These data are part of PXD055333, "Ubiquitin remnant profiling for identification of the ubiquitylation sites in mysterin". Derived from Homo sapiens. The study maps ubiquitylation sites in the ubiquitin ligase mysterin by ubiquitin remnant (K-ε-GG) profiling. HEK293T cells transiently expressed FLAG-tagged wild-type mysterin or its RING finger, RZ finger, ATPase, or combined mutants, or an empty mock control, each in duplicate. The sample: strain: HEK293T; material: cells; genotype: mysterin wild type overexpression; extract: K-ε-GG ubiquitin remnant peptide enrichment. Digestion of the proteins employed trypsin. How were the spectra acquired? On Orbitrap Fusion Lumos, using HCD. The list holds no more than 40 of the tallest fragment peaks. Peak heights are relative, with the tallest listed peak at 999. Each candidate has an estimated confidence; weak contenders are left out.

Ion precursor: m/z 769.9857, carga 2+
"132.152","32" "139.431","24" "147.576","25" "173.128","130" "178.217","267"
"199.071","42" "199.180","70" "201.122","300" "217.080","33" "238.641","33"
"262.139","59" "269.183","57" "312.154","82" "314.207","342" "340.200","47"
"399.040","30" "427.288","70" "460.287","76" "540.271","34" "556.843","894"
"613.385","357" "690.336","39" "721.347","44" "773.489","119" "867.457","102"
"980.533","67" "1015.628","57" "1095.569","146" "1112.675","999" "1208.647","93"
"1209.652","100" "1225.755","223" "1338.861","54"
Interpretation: SIILPK[GG]SLISVVR - high
Elemental formula: C70H127N19O19
Theoretical neutral mass: 1537.9556 Da
Explained intensity: 72%
Backbone bonds with an ion: 6 of 12
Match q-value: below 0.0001
Protein match: Interferon gamma receptor 1 (IFNGR1, P15260)
Location: 280-292
Taxon: Homo sapiens
Precursor neutral mass: 1537.957 Da
Stretches of unproven order: S1-I2, S7-I9, S10-R13
Peaks accounted for: 1112.675 = y9 | 556.843 = y9 2+ | 613.385 = y10 2+ | 314.207 = b3 | 201.122 = b2 | 1225.755 = y10 | 173.128 = a2 | 773.489 = y7 | 460.287 = y4 | 427.288 = b4 | 1015.628 = y8 | 1338.861 = y11